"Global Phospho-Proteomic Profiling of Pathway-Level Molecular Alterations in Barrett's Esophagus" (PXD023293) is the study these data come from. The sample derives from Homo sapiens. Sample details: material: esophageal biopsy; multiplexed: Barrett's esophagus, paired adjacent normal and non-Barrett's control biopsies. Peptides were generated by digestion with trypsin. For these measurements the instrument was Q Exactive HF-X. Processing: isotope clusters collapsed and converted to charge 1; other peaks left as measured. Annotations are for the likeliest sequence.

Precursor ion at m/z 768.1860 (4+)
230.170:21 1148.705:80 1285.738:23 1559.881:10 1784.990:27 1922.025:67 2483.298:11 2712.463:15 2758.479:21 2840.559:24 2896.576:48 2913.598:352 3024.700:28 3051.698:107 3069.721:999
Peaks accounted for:
- 1148.705: y6+
- 1559.881: y11+
- 1784.990: y14+ +PGA
- 2483.298: y23+
- 1285.738: b10+
- 1922.025: b18+
- 3069.721: parent+
- 230.170: cleaved tag
First choice: [TMT6plex]-K[TMT6plex]AEGGGGGGRPGAPAAGDGK[TMT6plex]TEQK[TMT6plex] [possible, 60%]